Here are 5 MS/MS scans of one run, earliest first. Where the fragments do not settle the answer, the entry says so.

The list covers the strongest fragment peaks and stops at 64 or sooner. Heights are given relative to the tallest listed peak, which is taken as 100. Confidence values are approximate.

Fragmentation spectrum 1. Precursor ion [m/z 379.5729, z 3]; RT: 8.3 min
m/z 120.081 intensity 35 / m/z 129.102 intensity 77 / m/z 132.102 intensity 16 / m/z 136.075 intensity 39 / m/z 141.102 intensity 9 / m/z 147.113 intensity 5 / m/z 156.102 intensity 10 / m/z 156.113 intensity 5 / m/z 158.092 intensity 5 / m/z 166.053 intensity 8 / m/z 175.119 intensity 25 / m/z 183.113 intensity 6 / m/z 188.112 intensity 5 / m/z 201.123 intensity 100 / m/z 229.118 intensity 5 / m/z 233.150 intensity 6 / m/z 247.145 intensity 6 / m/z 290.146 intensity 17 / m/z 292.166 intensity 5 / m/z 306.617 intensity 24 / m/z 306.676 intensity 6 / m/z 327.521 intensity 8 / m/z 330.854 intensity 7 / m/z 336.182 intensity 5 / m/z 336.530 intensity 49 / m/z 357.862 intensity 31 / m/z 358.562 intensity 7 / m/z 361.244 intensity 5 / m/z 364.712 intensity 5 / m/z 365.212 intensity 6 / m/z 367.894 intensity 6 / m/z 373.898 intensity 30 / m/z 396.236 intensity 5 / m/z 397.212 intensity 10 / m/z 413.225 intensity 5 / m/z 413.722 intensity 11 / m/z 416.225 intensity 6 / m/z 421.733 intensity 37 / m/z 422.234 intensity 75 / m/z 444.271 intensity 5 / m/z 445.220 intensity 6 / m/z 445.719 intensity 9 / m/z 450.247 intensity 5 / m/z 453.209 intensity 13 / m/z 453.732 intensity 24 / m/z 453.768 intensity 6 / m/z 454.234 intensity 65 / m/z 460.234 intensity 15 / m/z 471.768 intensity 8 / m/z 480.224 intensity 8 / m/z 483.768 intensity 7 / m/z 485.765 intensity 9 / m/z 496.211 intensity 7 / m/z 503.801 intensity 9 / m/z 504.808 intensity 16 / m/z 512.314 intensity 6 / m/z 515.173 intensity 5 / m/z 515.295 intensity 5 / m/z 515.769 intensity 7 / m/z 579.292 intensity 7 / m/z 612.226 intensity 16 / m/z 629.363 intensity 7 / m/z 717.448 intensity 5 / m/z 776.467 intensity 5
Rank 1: KYKDKIKTL 90%
Mods: none
Elemental formula: C53H93N13O14
Monoisotopic mass: 1135.6965 Da
Precursor mass error: +0.3 ppm
Protein match: Transport and Golgi organization protein 1 homolog (MIA3, Q5JRA6)
Stretches of unproven order: D4-I6
Annotation:
m/z 120.081 intensity 35 ann ? / m/z 129.102 intensity 77 ann ? / m/z 132.102 intensity 16 ann y1 / m/z 136.075 intensity 39 ann immonium Y / m/z 141.102 intensity 9 ann ? / m/z 147.113 intensity 5 ann ? / m/z 156.102 intensity 10 ann ? / m/z 156.113 intensity 5 ann ? / m/z 158.092 intensity 5 ann ? / m/z 166.053 intensity 8 ann ? / m/z 175.119 intensity 25 ann ? / m/z 183.113 intensity 6 ann ? / m/z 188.112 intensity 5 ann ? / m/z 201.123 intensity 100 ann ? / m/z 229.118 intensity 5 ann ? / m/z 233.150 intensity 6 ann y2 / m/z 247.145 intensity 6 ann ? / m/z 290.146 intensity 17 ann ? / m/z 292.166 intensity 5 ann b2 / m/z 306.617 intensity 24 ann ? / m/z 306.676 intensity 6 ann ? / m/z 327.521 intensity 8 ann ? / m/z 330.854 intensity 7 ann ? / m/z 336.182 intensity 5 ann ? / m/z 336.530 intensity 49 ann ? / m/z 357.862 intensity 31 ann ? / m/z 358.562 intensity 7 ann ? / m/z 361.244 intensity 5 ann y3 / m/z 364.712 intensity 5 ann ? / m/z 365.212 intensity 6 ann ? / m/z 367.894 intensity 6 ann ? / m/z 373.898 intensity 30 ann prec-NH3 3+ / m/z 396.236 intensity 5 ann ? / m/z 397.212 intensity 10 ann ? / m/z 413.225 intensity 5 ann ? / m/z 413.722 intensity 11 ann ? / m/z 416.225 intensity 6 ann ? / m/z 421.733 intensity 37 ann ? / m/z 422.234 intensity 75 ann ? / m/z 444.271 intensity 5 ann b7-NH3 2+ / m/z 445.220 intensity 6 ann ? / m/z 445.719 intensity 9 ann ? / m/z 450.247 intensity 5 ann ? / m/z 453.209 intensity 13 ann ? / m/z 453.732 intensity 24 ann ? / m/z 453.768 intensity 6 ann ? / m/z 454.234 intensity 65 ann ? / m/z 460.234 intensity 15 ann ? / m/z 471.768 intensity 8 ann ? / m/z 480.224 intensity 8 ann ? / m/z 483.768 intensity 7 ann ? / m/z 485.765 intensity 9 ann ? / m/z 496.211 intensity 7 ann ? / m/z 503.801 intensity 9 ann ? / m/z 504.808 intensity 16 ann y8 2+ / m/z 512.314 intensity 6 ann ? / m/z 515.173 intensity 5 ann ? / m/z 515.295 intensity 5 ann ? / m/z 515.769 intensity 7 ann ? / m/z 579.292 intensity 7 ann ? / m/z 612.226 intensity 16 ann ? / m/z 629.363 intensity 7 ann ? / m/z 717.448 intensity 5 ann y6 / m/z 776.467 intensity 5 ann b6

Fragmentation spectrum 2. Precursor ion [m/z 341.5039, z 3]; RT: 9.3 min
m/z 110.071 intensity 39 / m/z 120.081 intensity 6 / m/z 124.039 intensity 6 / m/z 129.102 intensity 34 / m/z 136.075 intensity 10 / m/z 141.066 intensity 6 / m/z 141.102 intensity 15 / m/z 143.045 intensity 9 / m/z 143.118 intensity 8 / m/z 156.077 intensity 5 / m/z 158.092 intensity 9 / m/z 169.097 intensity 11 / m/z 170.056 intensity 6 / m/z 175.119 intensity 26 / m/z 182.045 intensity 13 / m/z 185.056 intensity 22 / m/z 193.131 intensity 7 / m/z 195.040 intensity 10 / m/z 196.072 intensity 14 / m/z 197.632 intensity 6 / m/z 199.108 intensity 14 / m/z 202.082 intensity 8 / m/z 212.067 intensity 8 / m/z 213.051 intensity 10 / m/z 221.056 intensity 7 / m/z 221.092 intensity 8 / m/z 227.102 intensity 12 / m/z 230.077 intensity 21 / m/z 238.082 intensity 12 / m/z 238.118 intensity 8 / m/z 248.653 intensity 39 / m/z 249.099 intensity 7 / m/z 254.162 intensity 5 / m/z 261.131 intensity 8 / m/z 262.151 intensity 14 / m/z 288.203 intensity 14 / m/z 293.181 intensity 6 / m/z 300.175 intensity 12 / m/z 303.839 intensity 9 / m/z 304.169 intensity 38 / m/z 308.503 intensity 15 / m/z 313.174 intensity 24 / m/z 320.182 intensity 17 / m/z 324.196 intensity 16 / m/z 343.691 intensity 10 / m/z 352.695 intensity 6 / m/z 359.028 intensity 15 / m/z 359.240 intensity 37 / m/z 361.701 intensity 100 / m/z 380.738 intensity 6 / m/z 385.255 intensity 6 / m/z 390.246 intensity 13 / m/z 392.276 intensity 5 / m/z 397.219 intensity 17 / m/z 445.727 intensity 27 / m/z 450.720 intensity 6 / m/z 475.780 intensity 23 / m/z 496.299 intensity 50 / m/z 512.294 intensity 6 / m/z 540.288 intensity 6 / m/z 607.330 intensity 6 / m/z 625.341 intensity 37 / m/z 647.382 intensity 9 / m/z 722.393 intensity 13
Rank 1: DNAPEHALR 99%
Mods: none
Elemental formula: C42H67N15O15
Monoisotopic mass: 1021.4941 Da
Precursor mass error: -4.1 ppm
Protein match: Ragulator complex protein LAMTOR3 (LAMTOR3, Q9UHA4)
Stretches of unproven order: D1-N2
Annotation:
m/z 110.071 intensity 39 ann immonium H / m/z 120.081 intensity 6 ann ? / m/z 124.039 intensity 6 ann ? / m/z 129.102 intensity 34 ann ? / m/z 136.075 intensity 10 ann ? / m/z 141.066 intensity 6 ann ? / m/z 141.102 intensity 15 ann internal AP-CO / m/z 143.045 intensity 9 ann ? / m/z 143.118 intensity 8 ann ? / m/z 156.077 intensity 5 ann ? / m/z 158.092 intensity 9 ann y1-NH3 / m/z 169.097 intensity 11 ann internal AP / m/z 170.056 intensity 6 ann ? / m/z 175.119 intensity 26 ann y1 / m/z 182.045 intensity 13 ann ? / m/z 185.056 intensity 22 ann ? / m/z 193.131 intensity 7 ann ? / m/z 195.040 intensity 10 ann ? / m/z 196.072 intensity 14 ann ? / m/z 197.632 intensity 6 ann ? / m/z 199.108 intensity 14 ann internal PE-CO / m/z 202.082 intensity 8 ann a2 / m/z 212.067 intensity 8 ann b2-H2O / m/z 213.051 intensity 10 ann b2-NH3 / m/z 221.056 intensity 7 ann ? / m/z 221.092 intensity 8 ann ? / m/z 227.102 intensity 12 ann internal PE / m/z 230.077 intensity 21 ann b2 / m/z 238.082 intensity 12 ann ? / m/z 238.118 intensity 8 ann ? / m/z 248.653 intensity 39 ann y4 2+ / m/z 249.099 intensity 7 ann ? / m/z 254.162 intensity 5 ann ? / m/z 261.131 intensity 8 ann ? / m/z 262.151 intensity 14 ann ? / m/z 288.203 intensity 14 ann y2 / m/z 293.181 intensity 6 ann ? / m/z 300.175 intensity 12 ann ? / m/z 303.839 intensity 9 ann ? / m/z 304.169 intensity 38 ann y5-H2O 2+ / m/z 308.503 intensity 15 ann ? / m/z 313.174 intensity 24 ann y5 2+ / m/z 320.182 intensity 17 ann ? / m/z 324.196 intensity 16 ann ? / m/z 343.691 intensity 10 ann ? / m/z 352.695 intensity 6 ann y6-H2O 2+ / m/z 359.028 intensity 15 ann ? / m/z 359.240 intensity 37 ann y3 / m/z 361.701 intensity 100 ann y6 2+ / m/z 380.738 intensity 6 ann ? / m/z 385.255 intensity 6 ann ? / m/z 390.246 intensity 13 ann ? / m/z 392.276 intensity 5 ann ? / m/z 397.219 intensity 17 ann y7 2+ / m/z 445.727 intensity 27 ann y8-NH3 2+ / m/z 450.720 intensity 6 ann ? / m/z 475.780 intensity 23 ann ? / m/z 496.299 intensity 50 ann y4 / m/z 512.294 intensity 6 ann ? / m/z 540.288 intensity 6 ann ? / m/z 607.330 intensity 6 ann y5-H2O / m/z 625.341 intensity 37 ann y5 / m/z 647.382 intensity 9 ann ? / m/z 722.393 intensity 13 ann y6

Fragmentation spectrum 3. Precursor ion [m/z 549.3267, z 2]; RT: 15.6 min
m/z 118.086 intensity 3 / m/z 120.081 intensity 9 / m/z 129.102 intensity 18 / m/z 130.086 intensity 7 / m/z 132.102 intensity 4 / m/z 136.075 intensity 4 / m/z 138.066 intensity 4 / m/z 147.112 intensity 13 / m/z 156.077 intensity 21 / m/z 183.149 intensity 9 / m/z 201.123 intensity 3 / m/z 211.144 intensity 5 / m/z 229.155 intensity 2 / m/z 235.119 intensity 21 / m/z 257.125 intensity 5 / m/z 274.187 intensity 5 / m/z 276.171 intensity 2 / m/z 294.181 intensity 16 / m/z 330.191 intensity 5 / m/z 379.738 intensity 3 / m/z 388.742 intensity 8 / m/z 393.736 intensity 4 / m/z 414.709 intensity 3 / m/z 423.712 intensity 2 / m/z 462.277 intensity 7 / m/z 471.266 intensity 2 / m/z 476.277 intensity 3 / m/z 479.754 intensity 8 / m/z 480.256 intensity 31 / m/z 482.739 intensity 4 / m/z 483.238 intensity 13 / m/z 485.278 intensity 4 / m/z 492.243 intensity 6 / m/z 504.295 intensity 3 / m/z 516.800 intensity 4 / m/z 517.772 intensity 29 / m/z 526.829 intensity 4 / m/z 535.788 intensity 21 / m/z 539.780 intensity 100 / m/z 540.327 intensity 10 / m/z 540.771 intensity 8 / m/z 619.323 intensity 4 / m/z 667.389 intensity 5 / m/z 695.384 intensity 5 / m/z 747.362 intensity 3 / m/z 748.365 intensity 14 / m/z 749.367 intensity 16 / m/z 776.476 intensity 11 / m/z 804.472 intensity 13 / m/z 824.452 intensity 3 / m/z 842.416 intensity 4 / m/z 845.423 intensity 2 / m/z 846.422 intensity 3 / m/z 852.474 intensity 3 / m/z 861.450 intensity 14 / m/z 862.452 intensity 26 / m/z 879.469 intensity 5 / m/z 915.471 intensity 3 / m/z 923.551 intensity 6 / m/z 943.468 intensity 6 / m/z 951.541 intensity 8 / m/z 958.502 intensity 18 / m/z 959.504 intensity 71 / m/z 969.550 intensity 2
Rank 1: RVKYGTVFK 75%; or none of these 25%
Annotation:
m/z 118.086 intensity 3 ann ? / m/z 120.081 intensity 9 ann immonium F / m/z 129.102 intensity 18 ann y1-H2O / m/z 130.086 intensity 7 ann y1-NH3 / m/z 132.102 intensity 4 ann ? / m/z 136.075 intensity 4 ann immonium Y / m/z 138.066 intensity 4 ann ? / m/z 147.112 intensity 13 ann y1 / m/z 156.077 intensity 21 ann ? / m/z 183.149 intensity 9 ann ? / m/z 201.123 intensity 3 ann ? / m/z 211.144 intensity 5 ann ? / m/z 229.155 intensity 2 ann ? / m/z 235.119 intensity 21 ann ? / m/z 257.125 intensity 5 ann ? / m/z 274.187 intensity 5 ann ? / m/z 276.171 intensity 2 ann y2-H2O / m/z 294.181 intensity 16 ann y2 / m/z 330.191 intensity 5 ann ? / m/z 379.738 intensity 3 ann ? / m/z 388.742 intensity 8 ann ? / m/z 393.736 intensity 4 ann b7-H2O 2+ / m/z 414.709 intensity 3 ann ? / m/z 423.712 intensity 2 ann ? / m/z 462.277 intensity 7 ann ? / m/z 471.266 intensity 2 ann ? / m/z 476.277 intensity 3 ann b8 2+ / m/z 479.754 intensity 8 ann ? / m/z 480.256 intensity 31 ann ? / m/z 482.739 intensity 4 ann ? / m/z 483.238 intensity 13 ann ? / m/z 485.278 intensity 4 ann ? / m/z 492.243 intensity 6 ann ? / m/z 504.295 intensity 3 ann ? / m/z 516.800 intensity 4 ann ? / m/z 517.772 intensity 29 ann ? / m/z 526.829 intensity 4 ann ? / m/z 535.788 intensity 21 ann ? / m/z 539.780 intensity 100 ann ? / m/z 540.327 intensity 10 ann prec-H2O 2+ / m/z 540.771 intensity 8 ann ? / m/z 619.323 intensity 4 ann ? / m/z 667.389 intensity 5 ann ? / m/z 695.384 intensity 5 ann ? / m/z 747.362 intensity 3 ann ? / m/z 748.365 intensity 14 ann ? / m/z 749.367 intensity 16 ann ? / m/z 776.476 intensity 11 ann a7 / m/z 804.472 intensity 13 ann b7 / m/z 824.452 intensity 3 ann ? / m/z 842.416 intensity 4 ann ? / m/z 845.423 intensity 2 ann ? / m/z 846.422 intensity 3 ann ? / m/z 852.474 intensity 3 ann ? / m/z 861.450 intensity 14 ann ? / m/z 862.452 intensity 26 ann ? / m/z 879.469 intensity 5 ann ? / m/z 915.471 intensity 3 ann ? / m/z 923.551 intensity 6 ann a8 / m/z 943.468 intensity 6 ann ? / m/z 951.541 intensity 8 ann b8 / m/z 958.502 intensity 18 ann ? / m/z 959.504 intensity 71 ann ? / m/z 969.550 intensity 2 ann ?

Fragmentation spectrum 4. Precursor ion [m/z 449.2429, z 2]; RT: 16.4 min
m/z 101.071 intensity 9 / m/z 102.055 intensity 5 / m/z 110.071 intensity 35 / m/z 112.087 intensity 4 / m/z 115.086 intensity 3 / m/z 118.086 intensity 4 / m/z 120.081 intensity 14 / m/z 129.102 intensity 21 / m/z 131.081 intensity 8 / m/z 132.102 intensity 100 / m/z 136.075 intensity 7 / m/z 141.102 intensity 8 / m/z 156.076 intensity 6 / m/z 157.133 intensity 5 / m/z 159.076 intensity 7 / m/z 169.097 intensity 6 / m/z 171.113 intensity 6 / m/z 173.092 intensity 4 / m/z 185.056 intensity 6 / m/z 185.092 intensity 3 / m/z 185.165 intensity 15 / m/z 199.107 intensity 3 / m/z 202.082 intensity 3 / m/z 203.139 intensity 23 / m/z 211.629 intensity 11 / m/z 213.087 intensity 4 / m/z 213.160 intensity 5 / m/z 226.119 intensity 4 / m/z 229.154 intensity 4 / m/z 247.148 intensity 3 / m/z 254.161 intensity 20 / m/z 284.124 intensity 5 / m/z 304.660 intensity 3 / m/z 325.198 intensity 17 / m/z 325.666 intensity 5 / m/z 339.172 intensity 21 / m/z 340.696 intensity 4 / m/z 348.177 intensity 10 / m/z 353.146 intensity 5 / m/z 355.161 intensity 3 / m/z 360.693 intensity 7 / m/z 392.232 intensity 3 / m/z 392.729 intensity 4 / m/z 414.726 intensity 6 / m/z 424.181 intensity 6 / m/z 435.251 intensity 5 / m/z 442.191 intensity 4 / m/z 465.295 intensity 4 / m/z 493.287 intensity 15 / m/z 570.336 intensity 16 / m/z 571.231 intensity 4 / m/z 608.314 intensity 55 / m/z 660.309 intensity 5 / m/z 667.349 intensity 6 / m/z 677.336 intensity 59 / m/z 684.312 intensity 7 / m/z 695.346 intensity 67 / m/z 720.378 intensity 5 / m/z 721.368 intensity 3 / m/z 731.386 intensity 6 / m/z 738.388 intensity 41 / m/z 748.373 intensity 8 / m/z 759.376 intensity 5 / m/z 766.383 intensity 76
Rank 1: RPAPADSAL 99%
Mods: none
Elemental formula: C38H64N12O13
Monoisotopic mass: 896.4716 Da
Precursor mass error: -0.4 ppm
Protein match: KiSS-1 receptor (KISS1R, Q969F8)
Stretches of unproven order: R1-P2
Annotation:
m/z 101.071 intensity 9 ann ? / m/z 102.055 intensity 5 ann ? / m/z 110.071 intensity 35 ann ? / m/z 112.087 intensity 4 ann immonium R-NH3 / m/z 115.086 intensity 3 ann ? / m/z 118.086 intensity 4 ann ? / m/z 120.081 intensity 14 ann ? / m/z 129.102 intensity 21 ann ? / m/z 131.081 intensity 8 ann internal SA-CO / m/z 132.102 intensity 100 ann y1 / m/z 136.075 intensity 7 ann ? / m/z 141.102 intensity 8 ann internal PA-CO / m/z 156.076 intensity 6 ann ? / m/z 157.133 intensity 5 ann ? / m/z 159.076 intensity 7 ann internal SA / m/z 169.097 intensity 6 ann internal PA / m/z 171.113 intensity 6 ann ? / m/z 173.092 intensity 4 ann ? / m/z 185.056 intensity 6 ann ? / m/z 185.092 intensity 3 ann ? / m/z 185.165 intensity 15 ann ? / m/z 199.107 intensity 3 ann ? / m/z 202.082 intensity 3 ann ? / m/z 203.139 intensity 23 ann y2 / m/z 211.629 intensity 11 ann b4 2+ / m/z 213.087 intensity 4 ann ? / m/z 213.160 intensity 5 ann ? / m/z 226.119 intensity 4 ann ? / m/z 229.154 intensity 4 ann ? / m/z 247.148 intensity 3 ann b5 2+ / m/z 254.161 intensity 20 ann b2 / m/z 284.124 intensity 5 ann internal PAD / m/z 304.660 intensity 3 ann b6 2+ / m/z 325.198 intensity 17 ann b3 / m/z 325.666 intensity 5 ann ? / m/z 339.172 intensity 21 ann b7-H2O 2+ / m/z 340.696 intensity 4 ann ? / m/z 348.177 intensity 10 ann b7 2+ / m/z 353.146 intensity 5 ann ? / m/z 355.161 intensity 3 ann internal APAD / m/z 360.693 intensity 7 ann ? / m/z 392.232 intensity 3 ann ? / m/z 392.729 intensity 4 ann ? / m/z 414.726 intensity 6 ann ? / m/z 424.181 intensity 6 ann ? / m/z 435.251 intensity 5 ann ? / m/z 442.191 intensity 4 ann internal PADSA / m/z 465.295 intensity 4 ann a5 / m/z 493.287 intensity 15 ann b5 / m/z 570.336 intensity 16 ann ? / m/z 571.231 intensity 4 ann ? / m/z 608.314 intensity 55 ann b6 / m/z 660.309 intensity 5 ann ? / m/z 667.349 intensity 6 ann a7 / m/z 677.336 intensity 59 ann b7-H2O / m/z 684.312 intensity 7 ann ? / m/z 695.346 intensity 67 ann b7 / m/z 720.378 intensity 5 ann ? / m/z 721.368 intensity 3 ann ? / m/z 731.386 intensity 6 ann ? / m/z 738.388 intensity 41 ann a8 / m/z 748.373 intensity 8 ann b8-H2O / m/z 759.376 intensity 5 ann ? / m/z 766.383 intensity 76 ann b8

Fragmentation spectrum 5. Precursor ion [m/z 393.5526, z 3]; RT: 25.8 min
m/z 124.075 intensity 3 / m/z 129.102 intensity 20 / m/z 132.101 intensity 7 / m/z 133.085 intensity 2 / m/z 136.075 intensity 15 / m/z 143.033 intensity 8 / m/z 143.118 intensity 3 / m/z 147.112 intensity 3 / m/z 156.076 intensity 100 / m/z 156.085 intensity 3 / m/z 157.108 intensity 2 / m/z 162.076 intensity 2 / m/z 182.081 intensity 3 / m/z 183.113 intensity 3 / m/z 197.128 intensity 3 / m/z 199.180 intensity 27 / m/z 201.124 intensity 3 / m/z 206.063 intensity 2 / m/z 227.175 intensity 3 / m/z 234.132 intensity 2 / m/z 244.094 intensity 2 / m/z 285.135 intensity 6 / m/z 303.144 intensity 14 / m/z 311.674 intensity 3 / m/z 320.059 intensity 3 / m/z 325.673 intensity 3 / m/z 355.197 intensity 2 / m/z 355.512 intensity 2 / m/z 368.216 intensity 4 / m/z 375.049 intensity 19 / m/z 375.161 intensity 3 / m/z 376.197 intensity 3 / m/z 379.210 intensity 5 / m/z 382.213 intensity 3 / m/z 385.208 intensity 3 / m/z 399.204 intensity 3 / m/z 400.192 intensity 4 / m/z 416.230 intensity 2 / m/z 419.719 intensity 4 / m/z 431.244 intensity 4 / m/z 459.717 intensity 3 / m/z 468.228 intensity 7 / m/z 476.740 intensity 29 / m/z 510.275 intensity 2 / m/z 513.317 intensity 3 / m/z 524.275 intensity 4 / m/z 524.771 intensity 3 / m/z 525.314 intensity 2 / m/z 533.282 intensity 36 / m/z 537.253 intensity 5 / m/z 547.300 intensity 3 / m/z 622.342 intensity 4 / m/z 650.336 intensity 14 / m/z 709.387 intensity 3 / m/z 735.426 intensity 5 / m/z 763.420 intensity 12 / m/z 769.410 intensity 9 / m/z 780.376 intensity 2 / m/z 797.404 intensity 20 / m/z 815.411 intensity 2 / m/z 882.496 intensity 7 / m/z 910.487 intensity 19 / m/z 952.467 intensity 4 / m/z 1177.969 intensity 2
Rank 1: IINERHLFH 99%
Mods: none
Elemental formula: C54H83N17O13
Monoisotopic mass: 1177.6356 Da
Precursor mass error: +0.3 ppm
Protein match: Protein mono-ADP-ribosyltransferase TIPARP (TIPARP, Q7Z3E1)
Stretches of unproven order: R5-H6
Annotation:
m/z 124.075 intensity 3 ann ? / m/z 129.102 intensity 20 ann ? / m/z 132.101 intensity 7 ann ? / m/z 133.085 intensity 2 ann ? / m/z 136.075 intensity 15 ann ? / m/z 143.033 intensity 8 ann ? / m/z 143.118 intensity 3 ann ? / m/z 147.112 intensity 3 ann ? / m/z 156.076 intensity 100 ann y1 / m/z 156.085 intensity 3 ann ? / m/z 157.108 intensity 2 ann ? / m/z 162.076 intensity 2 ann ? / m/z 182.081 intensity 3 ann ? / m/z 183.113 intensity 3 ann ? / m/z 197.128 intensity 3 ann ? / m/z 199.180 intensity 27 ann a2 / m/z 201.124 intensity 3 ann ? / m/z 206.063 intensity 2 ann ? / m/z 227.175 intensity 3 ann b2 / m/z 234.132 intensity 2 ann ? / m/z 244.094 intensity 2 ann internal NE / m/z 285.135 intensity 6 ann y2-H2O / m/z 303.144 intensity 14 ann y2 / m/z 311.674 intensity 3 ann ? / m/z 320.059 intensity 3 ann ? / m/z 325.673 intensity 3 ann ? / m/z 355.197 intensity 2 ann y5 2+ / m/z 355.512 intensity 2 ann ? / m/z 368.216 intensity 4 ann ? / m/z 375.049 intensity 19 ann ? / m/z 375.161 intensity 3 ann ? / m/z 376.197 intensity 3 ann ? / m/z 379.210 intensity 5 ann ? / m/z 382.213 intensity 3 ann b6 2+ / m/z 385.208 intensity 3 ann ? / m/z 399.204 intensity 3 ann ? / m/z 400.192 intensity 4 ann internal NER / m/z 416.230 intensity 2 ann y3 / m/z 419.719 intensity 4 ann y6 2+ / m/z 431.244 intensity 4 ann ? / m/z 459.717 intensity 3 ann ? / m/z 468.228 intensity 7 ann y7-NH3 2+ / m/z 476.740 intensity 29 ann y7 2+ / m/z 510.275 intensity 2 ann ? / m/z 513.317 intensity 3 ann ? / m/z 524.275 intensity 4 ann y8-H2O 2+ / m/z 524.771 intensity 3 ann y8-NH3 2+ / m/z 525.314 intensity 2 ann ? / m/z 533.282 intensity 36 ann y8 2+ / m/z 537.253 intensity 5 ann internal NERH / m/z 547.300 intensity 3 ann ? / m/z 622.342 intensity 4 ann ? / m/z 650.336 intensity 14 ann ? / m/z 709.387 intensity 3 ann y5 / m/z 735.426 intensity 5 ann a6 / m/z 763.420 intensity 12 ann b6 / m/z 769.410 intensity 9 ann ? / m/z 780.376 intensity 2 ann ? / m/z 797.404 intensity 20 ann ? / m/z 815.411 intensity 2 ann ? / m/z 882.496 intensity 7 ann ? / m/z 910.487 intensity 19 ann ? / m/z 952.467 intensity 4 ann y7 / m/z 1177.969 intensity 2 ann ?

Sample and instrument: The sample was sourced from Homo sapiens. Conditions of this sample: strain: LP-1; material: cell line MHC class I immunopeptides; extract: 20% acetonitrile C18 elution. Peptides analyzed as is, no protease digest. Run on Q Exactive, fragmented with HCD.